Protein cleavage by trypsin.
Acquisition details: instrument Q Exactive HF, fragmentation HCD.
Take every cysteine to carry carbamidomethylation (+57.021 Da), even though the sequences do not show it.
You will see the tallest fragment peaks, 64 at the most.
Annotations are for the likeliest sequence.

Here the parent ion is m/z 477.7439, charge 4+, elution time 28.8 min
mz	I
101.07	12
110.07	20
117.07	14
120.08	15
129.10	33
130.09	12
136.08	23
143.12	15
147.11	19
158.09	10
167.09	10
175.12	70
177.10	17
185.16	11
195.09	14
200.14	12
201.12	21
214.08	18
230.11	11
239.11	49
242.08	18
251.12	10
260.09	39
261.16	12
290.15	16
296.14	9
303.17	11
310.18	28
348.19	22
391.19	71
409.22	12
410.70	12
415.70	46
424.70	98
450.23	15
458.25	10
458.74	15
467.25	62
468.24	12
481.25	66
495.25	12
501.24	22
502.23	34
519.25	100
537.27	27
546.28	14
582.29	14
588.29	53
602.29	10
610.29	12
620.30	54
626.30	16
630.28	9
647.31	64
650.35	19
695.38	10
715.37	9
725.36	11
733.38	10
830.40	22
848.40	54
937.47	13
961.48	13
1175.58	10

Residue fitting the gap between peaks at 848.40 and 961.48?
Gap 113.08: leucine or isoleucine (L/I), residue mass 113.08.

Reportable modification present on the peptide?
Negative.

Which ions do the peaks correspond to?
m/z 519.25: y4
m/z 424.70: b8^2+
m/z 391.19: y3
m/z 175.12: y1
m/z 481.25: b9^2+
m/z 620.30: y5
m/z 848.40: b8
m/z 588.29: b11^2+
m/z 239.11: b2
m/z 415.70: b8-H2O^2+
m/z 502.23: y4-NH3
m/z 501.24: y4-H2O
m/z 110.07: imm(H)
m/z 290.15: y2
m/z 546.28: b5
m/z 961.48: b9
m/z 101.07: imm(Q)
m/z 409.22: b4
m/z 230.11: int TQ
m/z 733.38: y6
m/z 602.29: y5-H2O
m/z 158.09: y1-NH3
m/z 1175.58: b11
m/z 251.12: y4-H2O^2+
m/z 715.37: y6-H2O
m/z 296.14: b3

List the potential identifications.
THGIHTSNIVDLTQTDR
Est. probability: 0.99